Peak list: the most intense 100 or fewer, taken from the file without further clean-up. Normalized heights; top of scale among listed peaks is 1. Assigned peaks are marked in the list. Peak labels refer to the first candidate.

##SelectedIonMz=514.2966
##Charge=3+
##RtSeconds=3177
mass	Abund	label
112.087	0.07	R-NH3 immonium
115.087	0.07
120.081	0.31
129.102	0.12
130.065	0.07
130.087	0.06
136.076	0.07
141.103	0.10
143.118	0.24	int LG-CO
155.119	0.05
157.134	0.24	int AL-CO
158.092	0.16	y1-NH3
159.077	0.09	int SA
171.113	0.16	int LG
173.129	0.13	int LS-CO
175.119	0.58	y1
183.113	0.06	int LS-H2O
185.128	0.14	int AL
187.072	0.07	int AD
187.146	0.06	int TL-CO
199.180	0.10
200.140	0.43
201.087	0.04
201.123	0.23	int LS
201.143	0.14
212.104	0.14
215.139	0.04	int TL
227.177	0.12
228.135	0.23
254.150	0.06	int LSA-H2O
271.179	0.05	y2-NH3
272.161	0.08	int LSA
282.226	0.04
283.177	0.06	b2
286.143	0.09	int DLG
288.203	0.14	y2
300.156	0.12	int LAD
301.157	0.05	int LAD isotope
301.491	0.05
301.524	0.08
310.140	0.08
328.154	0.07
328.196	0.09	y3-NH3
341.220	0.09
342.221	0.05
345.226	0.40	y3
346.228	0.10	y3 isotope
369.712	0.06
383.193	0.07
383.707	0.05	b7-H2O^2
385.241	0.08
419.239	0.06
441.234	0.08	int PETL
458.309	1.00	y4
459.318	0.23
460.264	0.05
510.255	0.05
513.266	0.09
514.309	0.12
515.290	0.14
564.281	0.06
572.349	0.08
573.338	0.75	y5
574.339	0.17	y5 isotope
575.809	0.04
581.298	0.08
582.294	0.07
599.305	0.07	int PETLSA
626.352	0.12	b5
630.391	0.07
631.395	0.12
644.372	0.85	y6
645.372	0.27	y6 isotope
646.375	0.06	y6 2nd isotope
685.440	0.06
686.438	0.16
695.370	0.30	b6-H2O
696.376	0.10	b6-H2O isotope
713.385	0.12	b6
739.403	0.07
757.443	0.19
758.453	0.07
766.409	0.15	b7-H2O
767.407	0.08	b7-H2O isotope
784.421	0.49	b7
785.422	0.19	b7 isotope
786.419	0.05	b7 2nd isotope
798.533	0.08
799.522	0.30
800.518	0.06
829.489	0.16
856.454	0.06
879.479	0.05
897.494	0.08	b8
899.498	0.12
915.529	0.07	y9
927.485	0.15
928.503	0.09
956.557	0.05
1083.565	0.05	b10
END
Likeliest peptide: K(cam)PETLSALADLGIR
Match confidence: 0.25
Also possible: (cam)-KPETLSALADLGIR, 0.15; KPE(cam)TLSALADLGIR, 0.10; anything else, 0.50
Precursor neutral mass: 1539.868 Da

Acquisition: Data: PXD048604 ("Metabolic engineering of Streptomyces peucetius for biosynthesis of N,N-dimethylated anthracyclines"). The sample comes from Streptomyces peucetius subsp. caesius. The proteins underwent trypsin digestion. Instrument and fragmentation method: Q Exactive HF, HCD.